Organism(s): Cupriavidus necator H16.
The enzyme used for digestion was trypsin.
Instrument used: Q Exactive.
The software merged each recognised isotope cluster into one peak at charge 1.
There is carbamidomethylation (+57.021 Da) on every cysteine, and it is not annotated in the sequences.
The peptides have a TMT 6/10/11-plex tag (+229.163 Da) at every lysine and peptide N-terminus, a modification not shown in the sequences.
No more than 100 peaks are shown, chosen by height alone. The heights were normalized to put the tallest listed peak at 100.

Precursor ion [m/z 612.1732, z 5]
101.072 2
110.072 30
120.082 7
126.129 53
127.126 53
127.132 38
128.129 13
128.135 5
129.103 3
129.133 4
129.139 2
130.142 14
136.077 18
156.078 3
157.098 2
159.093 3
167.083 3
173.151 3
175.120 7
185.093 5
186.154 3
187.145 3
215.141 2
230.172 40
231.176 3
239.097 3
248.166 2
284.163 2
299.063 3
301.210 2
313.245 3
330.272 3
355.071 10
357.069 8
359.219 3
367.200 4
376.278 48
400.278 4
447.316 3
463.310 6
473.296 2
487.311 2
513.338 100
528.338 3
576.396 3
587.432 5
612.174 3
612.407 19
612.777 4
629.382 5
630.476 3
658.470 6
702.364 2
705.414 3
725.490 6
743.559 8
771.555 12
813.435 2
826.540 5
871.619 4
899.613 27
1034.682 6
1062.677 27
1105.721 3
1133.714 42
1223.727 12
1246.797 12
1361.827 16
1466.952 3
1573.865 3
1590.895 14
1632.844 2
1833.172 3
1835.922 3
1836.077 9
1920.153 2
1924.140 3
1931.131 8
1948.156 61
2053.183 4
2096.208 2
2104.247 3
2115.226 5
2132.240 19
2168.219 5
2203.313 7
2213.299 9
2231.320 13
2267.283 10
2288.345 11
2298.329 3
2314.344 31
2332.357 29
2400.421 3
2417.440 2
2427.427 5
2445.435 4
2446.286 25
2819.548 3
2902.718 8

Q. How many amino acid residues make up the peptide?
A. Residues: 19.

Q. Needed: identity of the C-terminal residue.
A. Lysine, written K.

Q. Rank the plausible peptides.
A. {"KAIQYAIDNDKPSVTLVHK": 0.99}

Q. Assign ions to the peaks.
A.
  376.278 y1+
  513.338 y2+
  725.490 y4+
  826.540 y5+
  463.310 y6++
  1466.952 y9+
  1924.140 y13+
  587.432 b1+
  658.470 b2+
  771.555 b3+
  899.613 b4+
  1062.677 b5+
  1133.714 b6+
  1246.797 b7+
  1361.827 b8+
  1590.895 b10+
  1948.156 b11+
  2132.240 b13+
  2231.320 b14+
  2332.357 b15+
  2445.435 b16+
  1573.865 b10-NH3+
  1931.131 b11-NH3+
  2115.226 b13-NH3+
  2213.299 b14-H2O+
  2314.344 b15-H2O+
  2427.427 b16-H2O+
  630.476 a2+
  743.559 a3+
  871.619 a4+
  1034.682 a5+
  1105.721 a6+
  1920.153 a11+
  2104.247 a13+
  2203.313 a14+
  2417.440 a16+
  612.174 prec^5
  157.098 PS-CO internal
  167.083 PS-H2O internal
  185.093 PS internal
  187.145 TL-CO internal
  215.141 TL internal
  284.163 PSV internal
  473.296 DK internal
  702.364 DNDK internal
  101.072 imm. Q
  110.072 imm. H
  136.077 imm. Y
  230.172 tag ion
  126.129 reporter
  127.126 reporter
  127.132 reporter
  128.129 reporter
  128.135 reporter
  129.133 reporter
  129.139 reporter
  130.142 reporter
  231.176 tag ion 13C

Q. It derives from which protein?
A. Isocitrate dehydrogenase [NADP] (icd1, Q0K790), residues 212 to 230.

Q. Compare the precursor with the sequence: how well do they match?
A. Calculated m/z 612.1714 implies an error of +3.0 ppm.